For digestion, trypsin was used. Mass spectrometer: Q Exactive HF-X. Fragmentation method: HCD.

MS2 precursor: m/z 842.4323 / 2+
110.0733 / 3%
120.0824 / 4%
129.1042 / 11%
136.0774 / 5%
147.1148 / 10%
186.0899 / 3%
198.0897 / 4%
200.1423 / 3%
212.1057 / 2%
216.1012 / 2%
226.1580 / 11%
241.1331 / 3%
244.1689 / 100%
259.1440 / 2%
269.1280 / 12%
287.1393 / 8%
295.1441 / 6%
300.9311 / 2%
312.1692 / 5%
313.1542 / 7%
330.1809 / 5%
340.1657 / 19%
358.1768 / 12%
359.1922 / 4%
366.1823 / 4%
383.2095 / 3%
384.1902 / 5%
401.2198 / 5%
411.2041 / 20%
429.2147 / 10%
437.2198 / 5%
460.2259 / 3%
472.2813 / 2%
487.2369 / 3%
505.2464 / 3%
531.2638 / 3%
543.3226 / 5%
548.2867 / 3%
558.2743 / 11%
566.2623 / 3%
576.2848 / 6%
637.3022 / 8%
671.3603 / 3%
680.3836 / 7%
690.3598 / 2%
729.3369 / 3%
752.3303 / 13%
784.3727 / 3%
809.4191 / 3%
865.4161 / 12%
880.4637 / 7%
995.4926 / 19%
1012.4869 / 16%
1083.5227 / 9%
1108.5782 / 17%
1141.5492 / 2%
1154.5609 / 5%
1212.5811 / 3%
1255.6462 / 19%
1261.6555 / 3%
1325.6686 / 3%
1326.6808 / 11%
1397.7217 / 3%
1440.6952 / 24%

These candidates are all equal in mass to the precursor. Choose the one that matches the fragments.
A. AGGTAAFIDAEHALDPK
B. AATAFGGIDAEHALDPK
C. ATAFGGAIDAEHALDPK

A, AGGTAAFIDAEHALDPK.

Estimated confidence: high, 99%
Ion assignments: 110.0733 = immonium H, 120.0824 = immonium F, 129.1042 = y1-H2O, 147.1148 = y1, 186.0899 = b3, 198.0897 = internal GGT-H2O, 216.1012 = internal GGT, 226.1580 = y2-H2O, 244.1689 = y2, 259.1440 = a4, 269.1280 = b4-H2O, 287.1393 = b4, 330.1809 = a5, 340.1657 = b5-H2O, 358.1768 = b5, 401.2198 = a6, 411.2041 = b6-H2O, 429.2147 = b6, 437.2198 = internal HALD, 472.2813 = y4, 543.3226 = y5, 548.2867 = a7, 558.2743 = b7-H2O, 576.2848 = b7, 671.3603 = b8-H2O, 680.3836 = y6, 690.3598 = y13-H2O²⁺, 809.4191 = y7, 880.4637 = y8, 995.4926 = y9, 1108.5782 = y10, 1141.5492 = b12, 1212.5811 = b13, 1255.6462 = y11, 1325.6686 = b14, 1326.6808 = y12, 1397.7217 = y13, 1440.6952 = b15